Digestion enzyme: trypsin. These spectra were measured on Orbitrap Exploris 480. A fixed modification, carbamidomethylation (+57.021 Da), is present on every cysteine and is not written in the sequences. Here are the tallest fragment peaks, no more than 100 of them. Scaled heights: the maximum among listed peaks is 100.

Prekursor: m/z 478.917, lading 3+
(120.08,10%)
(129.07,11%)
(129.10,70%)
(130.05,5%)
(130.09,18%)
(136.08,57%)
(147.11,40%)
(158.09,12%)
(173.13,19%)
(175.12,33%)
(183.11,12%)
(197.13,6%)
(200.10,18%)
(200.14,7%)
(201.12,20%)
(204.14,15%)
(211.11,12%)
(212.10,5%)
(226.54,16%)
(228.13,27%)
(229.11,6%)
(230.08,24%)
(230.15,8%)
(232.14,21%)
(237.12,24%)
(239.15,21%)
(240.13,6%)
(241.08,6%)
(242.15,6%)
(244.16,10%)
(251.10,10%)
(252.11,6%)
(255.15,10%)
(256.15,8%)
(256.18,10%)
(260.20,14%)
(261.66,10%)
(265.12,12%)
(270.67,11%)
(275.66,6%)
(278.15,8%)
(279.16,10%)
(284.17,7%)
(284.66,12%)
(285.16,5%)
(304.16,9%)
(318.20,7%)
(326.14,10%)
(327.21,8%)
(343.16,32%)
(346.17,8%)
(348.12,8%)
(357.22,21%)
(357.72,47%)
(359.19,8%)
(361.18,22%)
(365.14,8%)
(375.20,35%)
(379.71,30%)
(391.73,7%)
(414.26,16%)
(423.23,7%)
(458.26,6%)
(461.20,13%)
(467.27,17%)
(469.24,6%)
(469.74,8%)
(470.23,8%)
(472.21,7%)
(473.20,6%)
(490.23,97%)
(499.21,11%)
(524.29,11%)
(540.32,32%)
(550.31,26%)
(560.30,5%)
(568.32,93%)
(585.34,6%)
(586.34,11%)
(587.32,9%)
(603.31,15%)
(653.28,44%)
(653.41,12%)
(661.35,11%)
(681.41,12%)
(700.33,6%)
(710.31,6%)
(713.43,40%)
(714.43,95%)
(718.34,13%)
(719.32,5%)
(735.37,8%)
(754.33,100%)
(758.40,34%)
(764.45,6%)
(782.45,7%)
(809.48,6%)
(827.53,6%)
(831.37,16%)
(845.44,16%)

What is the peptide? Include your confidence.
VRPNTITYEEGR - 0.99

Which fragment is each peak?
175.12: y1; 232.14: y2; 361.18: y3; 490.23: y4; 653.28: y5; 754.33: y6; 256.18: b2; 467.27: b4; 568.32: b5; 284.66: b5^2; 681.41: b6; 782.45: b7; 391.73: b7^2; 158.09: y1-NH3; 472.21: y4-H2O; 473.20: y4-NH3; 239.15: b2-NH3; 120.08: b2-NH3^2; 550.31: b5-H2O; 275.66: b5-H2O^2; 540.32: a5; 653.41: a6; 136.08: immonium Y